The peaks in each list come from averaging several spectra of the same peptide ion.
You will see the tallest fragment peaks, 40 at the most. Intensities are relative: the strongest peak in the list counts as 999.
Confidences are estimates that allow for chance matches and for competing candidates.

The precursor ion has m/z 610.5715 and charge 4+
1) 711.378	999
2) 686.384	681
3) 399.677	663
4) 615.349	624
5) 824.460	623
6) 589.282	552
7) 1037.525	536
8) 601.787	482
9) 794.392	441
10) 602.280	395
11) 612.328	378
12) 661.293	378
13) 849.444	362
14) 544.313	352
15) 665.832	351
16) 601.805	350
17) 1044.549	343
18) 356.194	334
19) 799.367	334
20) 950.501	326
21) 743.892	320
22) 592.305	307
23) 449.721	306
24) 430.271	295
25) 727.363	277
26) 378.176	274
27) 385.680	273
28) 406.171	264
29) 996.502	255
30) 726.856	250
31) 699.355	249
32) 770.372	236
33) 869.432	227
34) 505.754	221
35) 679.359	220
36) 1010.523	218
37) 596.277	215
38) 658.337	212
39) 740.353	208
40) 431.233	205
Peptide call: HEHGVTHVLVTGGAGYIGSHAALR
ID confidence: strong
Modified residues: none; Theoretical neutral mass: 2438.2567 Da; Backbone bonds with an ion: 10 of 23; Residues whose order the peaks leave open: H1-H3, G4-T6, V8-L9, T11-A14, G18-H20, A21-R24
Peak labels: 711.38 (y7), 399.68 (b7(2+)), 824.46 (y8), 661.29 (b6), 665.83 (y14(2+)), 1044.55 (y10), 356.19 (y7(2+)), 799.37 (b16-H2O(2+)), 430.27 (y4), 727.36 (b15(2+) iso1), 996.50 (b20-H2O(2+)), 726.86 (b15(2+)), 505.75 (b9(2+)), 679.36 (y21(3+)), 1010.52 (b9)

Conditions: The biological source of the sample is Zea mays. Fragmentation technique: CID.